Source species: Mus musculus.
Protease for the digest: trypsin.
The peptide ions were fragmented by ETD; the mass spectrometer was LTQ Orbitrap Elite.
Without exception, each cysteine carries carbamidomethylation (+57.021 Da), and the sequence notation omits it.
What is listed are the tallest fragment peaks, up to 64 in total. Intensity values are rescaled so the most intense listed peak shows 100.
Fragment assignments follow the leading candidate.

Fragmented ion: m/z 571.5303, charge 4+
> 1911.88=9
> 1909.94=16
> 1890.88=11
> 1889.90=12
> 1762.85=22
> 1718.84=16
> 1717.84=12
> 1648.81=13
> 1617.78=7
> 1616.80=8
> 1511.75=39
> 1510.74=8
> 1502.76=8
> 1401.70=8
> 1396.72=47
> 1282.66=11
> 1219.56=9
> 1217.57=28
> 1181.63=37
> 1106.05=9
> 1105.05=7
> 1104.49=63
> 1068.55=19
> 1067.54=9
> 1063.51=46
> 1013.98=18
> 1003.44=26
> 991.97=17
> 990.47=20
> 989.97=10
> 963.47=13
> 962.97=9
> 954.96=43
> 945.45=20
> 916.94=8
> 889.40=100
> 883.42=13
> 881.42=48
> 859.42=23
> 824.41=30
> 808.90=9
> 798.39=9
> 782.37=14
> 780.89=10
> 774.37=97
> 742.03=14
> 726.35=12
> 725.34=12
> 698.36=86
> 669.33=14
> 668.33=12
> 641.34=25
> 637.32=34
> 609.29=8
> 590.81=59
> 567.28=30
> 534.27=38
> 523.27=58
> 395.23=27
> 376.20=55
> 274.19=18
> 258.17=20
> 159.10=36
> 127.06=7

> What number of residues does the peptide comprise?
Residue count: 21.

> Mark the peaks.
274.19 = y2 +VR | 798.39 = y8 | 159.10 = z1 +R | 258.17 = z2 +V | 395.23 = z3 +H | 567.28 = z5 +DG | 668.33 = z6 +T | 725.34 = z7 +G | 782.37 = z8 +G | 883.42 = z9 +T | 1067.54 = z11 +LA | 534.27 = z11++ | 590.81 = z12++ +L | 641.34 = z13++ +T | 698.36 = z14++ +N | 1510.74 = z15 +D | 824.41 = z16++ +H | 881.42 = z17++ +N | 954.96 = z18++ +F | 376.20 = c3 +VVC | 523.27 = c4 +F | 637.32 = c5 +N | 774.37 = c6 +H | 889.40 = c7 +D | 1003.44 = c8 +N | 1104.49 = c9 +T | 1217.57 = c10 +L | 609.29 = c10++ | 1401.70 = c12 +LA | 1616.80 = c15 +TGG | 808.90 = c15++ | 1717.84 = c16 +T | 859.42 = c16++ | 916.94 = c17++ +D | 1889.90 = c18 +G | 945.45 = c18++ | 1013.98 = c19++ +H | 1063.51 = c20++ +V | 669.33 = z6+H | 726.35 = z7+H | 1068.55 = z11+H | 1181.63 = z12+H | 1396.72 = z14+H | 1511.75 = z15+H | 1648.81 = z16+H | 1762.85 = z17+H | 1718.84 = c16 isotope

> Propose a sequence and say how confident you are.
1) VVCFNHDNTLLATGGTDGHVR	almost certain, 99%

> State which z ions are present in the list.
z1, z2, z3, z5, z6, z7, z8, z9, z11, z12, z13, z14, z15, z16, z17 and z18.

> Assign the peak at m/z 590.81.
At m/z 590.81: z12++, corresponding to the last 12 residues (LLATGGTDGHVR), charge 2+.

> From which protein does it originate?
Guanine nucleotide-exchange factor SEC12 (Preb, Q9WUQ2), residues 159 to 179.

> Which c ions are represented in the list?
c3, c4, c5, c6, c7, c8, c9, c10, c12, c15, c16, c17, c18, c19 and c20.